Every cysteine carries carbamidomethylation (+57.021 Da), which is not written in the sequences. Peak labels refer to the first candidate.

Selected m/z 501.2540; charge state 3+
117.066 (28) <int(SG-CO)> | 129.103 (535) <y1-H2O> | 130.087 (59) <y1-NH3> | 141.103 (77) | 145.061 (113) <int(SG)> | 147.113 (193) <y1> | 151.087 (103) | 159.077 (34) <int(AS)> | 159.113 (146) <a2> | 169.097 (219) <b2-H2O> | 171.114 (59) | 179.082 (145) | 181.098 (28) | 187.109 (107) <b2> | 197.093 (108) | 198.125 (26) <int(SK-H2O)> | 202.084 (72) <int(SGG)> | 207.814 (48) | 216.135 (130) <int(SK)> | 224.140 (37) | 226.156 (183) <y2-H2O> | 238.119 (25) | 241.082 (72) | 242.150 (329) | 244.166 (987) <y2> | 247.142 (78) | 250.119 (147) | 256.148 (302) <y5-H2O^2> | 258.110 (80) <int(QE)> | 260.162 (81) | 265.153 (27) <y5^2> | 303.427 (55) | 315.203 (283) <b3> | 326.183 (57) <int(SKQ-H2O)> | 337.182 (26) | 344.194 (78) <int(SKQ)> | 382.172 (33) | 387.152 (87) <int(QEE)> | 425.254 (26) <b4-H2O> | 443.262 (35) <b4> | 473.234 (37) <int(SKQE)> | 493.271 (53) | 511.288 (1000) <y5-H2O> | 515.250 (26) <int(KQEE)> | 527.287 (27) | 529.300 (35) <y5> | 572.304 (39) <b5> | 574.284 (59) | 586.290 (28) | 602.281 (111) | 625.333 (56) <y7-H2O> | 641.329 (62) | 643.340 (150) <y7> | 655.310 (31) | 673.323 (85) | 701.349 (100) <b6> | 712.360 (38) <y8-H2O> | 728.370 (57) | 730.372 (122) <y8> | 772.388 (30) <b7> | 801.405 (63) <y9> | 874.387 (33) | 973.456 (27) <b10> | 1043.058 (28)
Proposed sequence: VSKQEEASGGP[Oxidation]TAPK - 0.70 or none of these - 0.30
Neutral mass: 1500.740 Da

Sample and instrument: Sample source (organism): Homo sapiens. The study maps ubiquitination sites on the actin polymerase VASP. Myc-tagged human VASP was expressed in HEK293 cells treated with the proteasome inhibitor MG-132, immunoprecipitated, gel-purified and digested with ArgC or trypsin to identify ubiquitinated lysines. Conditions of this sample: strain: HEK293; material: immunoprecipitated Myc-VASP gel band; genotype: overexpression of Myc-tagged human VASP; treatment: MG-132; dose: 10 µM; time: 1 h; extract: Myc immunoprecipitation. Protease: trypsin. Fragmentation: HCD; instrument: Q Exactive HF.